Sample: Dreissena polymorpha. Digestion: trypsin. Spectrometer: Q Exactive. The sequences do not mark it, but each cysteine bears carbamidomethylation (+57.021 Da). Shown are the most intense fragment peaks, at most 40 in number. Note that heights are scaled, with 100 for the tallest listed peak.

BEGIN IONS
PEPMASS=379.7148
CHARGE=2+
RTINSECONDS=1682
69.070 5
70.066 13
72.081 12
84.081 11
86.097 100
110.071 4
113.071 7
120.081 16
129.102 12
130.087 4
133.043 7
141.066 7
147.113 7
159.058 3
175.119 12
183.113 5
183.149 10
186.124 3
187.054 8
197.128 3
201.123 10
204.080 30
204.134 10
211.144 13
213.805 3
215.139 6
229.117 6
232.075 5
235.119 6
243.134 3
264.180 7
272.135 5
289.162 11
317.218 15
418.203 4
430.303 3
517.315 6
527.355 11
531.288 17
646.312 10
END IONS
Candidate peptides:
  CAPIIGK: 99%
PTMs: only the fixed ones; Elemental formula: C33H59N9O9S; Calculated mass: 757.4156 Da; Intensity explained: 61%; Bond coverage: 5 of 6; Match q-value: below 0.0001; Precursor neutral mass: 757.415 Da; Residues whose order the peaks leave open: C1-A2
Fragment assignments: 70.066 [imm P], 84.081 [imm K-NH3], 86.097 [imm L/I], 129.102 [y1-H2O], 130.087 [y1-NH3], 133.043 [a1], 147.113 [y1], 183.149 [int(PI-CO)], 186.124 [y2-H2O], 204.080 [a2], 204.134 [y2], 211.144 [int(PI)], 232.075 [b2], 264.180 [y5++], 317.218 [y3], 430.303 [y4], 527.355 [y5]